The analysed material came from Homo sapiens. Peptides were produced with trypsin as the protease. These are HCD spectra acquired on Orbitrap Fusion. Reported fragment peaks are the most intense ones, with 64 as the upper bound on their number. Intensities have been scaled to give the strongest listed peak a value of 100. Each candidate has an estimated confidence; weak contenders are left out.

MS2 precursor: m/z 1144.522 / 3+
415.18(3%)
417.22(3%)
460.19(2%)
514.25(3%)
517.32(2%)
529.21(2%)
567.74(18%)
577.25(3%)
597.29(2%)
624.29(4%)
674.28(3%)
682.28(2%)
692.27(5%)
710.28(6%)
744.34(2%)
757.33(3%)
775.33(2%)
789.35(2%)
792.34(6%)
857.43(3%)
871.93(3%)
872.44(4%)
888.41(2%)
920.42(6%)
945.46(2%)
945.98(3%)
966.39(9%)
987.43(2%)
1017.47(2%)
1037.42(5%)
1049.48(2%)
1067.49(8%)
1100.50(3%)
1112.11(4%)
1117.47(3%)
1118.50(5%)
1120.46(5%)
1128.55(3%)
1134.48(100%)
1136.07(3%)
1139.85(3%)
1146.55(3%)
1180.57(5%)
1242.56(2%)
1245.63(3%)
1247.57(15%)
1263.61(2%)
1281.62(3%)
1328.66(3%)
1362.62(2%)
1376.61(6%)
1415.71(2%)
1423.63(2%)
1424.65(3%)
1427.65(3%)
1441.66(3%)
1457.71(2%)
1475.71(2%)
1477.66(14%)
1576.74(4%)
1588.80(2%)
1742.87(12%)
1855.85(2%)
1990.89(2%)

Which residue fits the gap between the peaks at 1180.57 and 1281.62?
The residue mass of threonine (T) is 101.05, which matches the gap of 101.05.

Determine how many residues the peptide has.
Residues: 30.

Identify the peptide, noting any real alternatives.
  YSWSGEPLFLTC[+57.0215]PTSEVTELPAC[+71.0371]SQC[+57.0215]GGQR (prob. 90%)

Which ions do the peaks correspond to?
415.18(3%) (PTSE internal)
417.22(3%) (y4)
460.19(2%) (WSGE internal)
514.25(3%) (PTSEV internal)
517.32(2%) (none)
529.21(2%) (none)
567.74(18%) (y10++)
577.25(3%) (y5)
597.29(2%) (none)
624.29(4%) (y11++)
674.28(3%) (none)
682.28(2%) (a6)
692.27(5%) (b6-H2O)
710.28(6%) (b6)
744.34(2%) (none)
757.33(3%) (none)
775.33(2%) (y7-NH3)
789.35(2%) (none)
792.34(6%) (y7)
857.43(3%) (none)
871.93(3%) (none)
872.44(4%) (none)
888.41(2%) (none)
920.42(6%) (b8)
945.46(2%) (none)
945.98(3%) (none)
966.39(9%) (y8)
987.43(2%) (y18-NH3++)
1017.47(2%) (none)
1037.42(5%) (y9)
1049.48(2%) (b9-H2O)
1067.49(8%) (b9)
1100.50(3%) (none)
1112.11(4%) (none)
1117.47(3%) (none)
1118.50(5%) (none)
1120.46(5%) (none)
1128.55(3%) (none)
1134.48(100%) (y10)
1136.07(3%) (none)
1139.85(3%) (none)
1146.55(3%) (none)
1180.57(5%) (b10)
1242.56(2%) (none)
1245.63(3%) (none)
1247.57(15%) (y11)
1263.61(2%) (b11-H2O)
1281.62(3%) (b11)
1328.66(3%) (none)
1362.62(2%) (none)
1376.61(6%) (y12)
1415.71(2%) (none)
1423.63(2%) (b12-H2O)
1424.65(3%) (none)
1427.65(3%) (none)
1441.66(3%) (b12)
1457.71(2%) (none)
1475.71(2%) (none)
1477.66(14%) (y13)
1576.74(4%) (y14)
1588.80(2%) (none)
1742.87(12%) (none)
1855.85(2%) (b16)
1990.89(2%) (y18)

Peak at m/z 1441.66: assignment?
Peak at m/z 1441.66, assigned b12: the first 12 residues (YSWSGEPLFLTC), charge 1+.

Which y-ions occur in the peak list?
y4, y5, y7, y8, y9, y10, y11, y12, y13, y14 and y18.

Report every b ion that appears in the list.
b6, b8, b9, b10, b11, b12 and b16.

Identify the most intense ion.
For m/z 1134.48, the assignment is y10: the last 10 residues (PACSQCGGQR), charge 1+.